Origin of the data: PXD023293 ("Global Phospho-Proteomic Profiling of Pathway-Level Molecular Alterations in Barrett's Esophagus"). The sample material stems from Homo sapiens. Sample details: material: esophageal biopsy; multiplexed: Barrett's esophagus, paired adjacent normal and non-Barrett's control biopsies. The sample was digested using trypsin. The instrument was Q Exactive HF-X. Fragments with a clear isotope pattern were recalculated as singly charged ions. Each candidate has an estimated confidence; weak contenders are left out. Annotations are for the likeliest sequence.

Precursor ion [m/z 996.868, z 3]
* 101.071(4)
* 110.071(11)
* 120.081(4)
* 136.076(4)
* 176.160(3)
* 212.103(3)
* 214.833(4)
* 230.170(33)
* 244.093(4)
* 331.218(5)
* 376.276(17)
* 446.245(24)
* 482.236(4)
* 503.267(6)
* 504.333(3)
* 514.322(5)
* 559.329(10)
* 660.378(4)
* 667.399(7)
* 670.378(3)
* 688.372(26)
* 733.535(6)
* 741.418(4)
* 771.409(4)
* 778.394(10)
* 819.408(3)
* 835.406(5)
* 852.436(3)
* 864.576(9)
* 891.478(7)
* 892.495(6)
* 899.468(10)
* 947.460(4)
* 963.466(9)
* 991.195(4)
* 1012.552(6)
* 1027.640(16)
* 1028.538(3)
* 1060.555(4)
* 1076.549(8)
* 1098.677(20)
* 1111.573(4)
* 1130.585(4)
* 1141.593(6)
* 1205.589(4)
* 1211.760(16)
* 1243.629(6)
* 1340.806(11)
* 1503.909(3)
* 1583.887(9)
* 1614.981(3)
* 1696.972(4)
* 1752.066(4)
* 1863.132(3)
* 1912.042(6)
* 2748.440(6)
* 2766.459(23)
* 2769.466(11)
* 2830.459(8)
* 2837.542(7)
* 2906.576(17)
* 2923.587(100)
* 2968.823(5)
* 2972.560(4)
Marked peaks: 376.28 y_1 +K[+229.1629]; 733.54 y_2 +K[+229.1629]; 864.58 y_3 +M; 1027.64 y_4 +Y; 514.32 y_4++; 1098.68 y_5 +A; 1211.76 y_6 +L; 1340.81 y_7 +E; 1583.89 y_9 +NE; 1696.97 y_10 +L; 331.22 b_1 +[+229.1629]-T; 446.25 b_2 +D; 559.33 b_3 +L; 688.37 b_4 +E; 835.41 b_5 +M[+15.9949]; 963.47 b_6 +Q; 1076.55 b_7 +I; 1205.59 b_8 +E; 771.41 b_5-CH4SO; 899.47 b_6-CH4SO; 1012.55 b_7-CH4SO; 1141.59 b_8-CH4SO; 660.38 a_4; 991.20 parent-NH3+++; 101.07 Q immonium; 136.08 Y immonium; 230.17 whole tag
Best hit: [+229.1629]-TDLEM[+15.9949]QIESLNEELAYMK[+229.1629]K[+229.1629] (prob. 99%)
Modified residues: a TMT 6/10/11-plex tag on the N-terminus, oxidation on M5, a TMT 6/10/11-plex tag on K18 and a TMT 6/10/11-plex tag on K19
Chemical formula: C122[13C]12H221N26[15N]3O42S2
Monoisotopic mass: 2987.5804 Da
Explained intensity: 47%
Bonds covered: 17 of 18
Precursor neutral mass: 2987.582 Da
Order not fixed by the main ion series: N11-E12